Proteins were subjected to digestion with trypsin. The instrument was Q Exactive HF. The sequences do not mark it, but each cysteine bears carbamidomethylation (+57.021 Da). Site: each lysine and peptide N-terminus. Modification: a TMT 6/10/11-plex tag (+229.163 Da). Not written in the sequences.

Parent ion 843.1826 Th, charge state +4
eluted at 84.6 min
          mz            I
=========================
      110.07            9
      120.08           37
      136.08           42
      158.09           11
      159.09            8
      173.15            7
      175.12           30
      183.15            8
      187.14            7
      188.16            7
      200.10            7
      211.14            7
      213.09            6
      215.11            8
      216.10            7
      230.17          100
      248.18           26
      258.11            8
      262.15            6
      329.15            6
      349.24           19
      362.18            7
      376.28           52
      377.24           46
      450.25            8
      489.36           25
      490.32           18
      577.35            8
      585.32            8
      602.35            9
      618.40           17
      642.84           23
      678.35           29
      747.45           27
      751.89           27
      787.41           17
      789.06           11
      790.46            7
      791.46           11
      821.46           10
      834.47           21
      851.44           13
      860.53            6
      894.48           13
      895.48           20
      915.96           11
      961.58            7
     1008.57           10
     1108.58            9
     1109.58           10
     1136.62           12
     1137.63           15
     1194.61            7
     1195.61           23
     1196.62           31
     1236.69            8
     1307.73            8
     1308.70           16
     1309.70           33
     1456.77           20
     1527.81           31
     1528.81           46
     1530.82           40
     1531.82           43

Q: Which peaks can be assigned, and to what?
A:
376.28 → y1+ +K
489.36 → y2+ +L
618.40 → y3+ +E
747.45 → y4+ +E
860.53 → y5+ +I
961.58 → y6+ +T
602.35 → b3+ +TRD
585.32 → b8++
642.84 → b9++ +D
678.35 → b10++ +A
751.89 → b11++ +F
787.41 → b12++ +A
851.44 → b13++ +Q
915.96 → b14++ +E
329.15 → internal AQE
120.08 → imm. F
136.08 → imm. Y
230.17 → intact tag

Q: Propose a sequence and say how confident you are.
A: TRDLPELDDAFAQEASQYETIEELK 0.99
Probable second peptide in the scan: FLSSTELQVAFGR (2+), giving y1+ 175.12, y4+ 450.25, b2+ 490.32, b3+ 577.35, y7+ 790.46, b6+ 894.48, y11+ 1194.61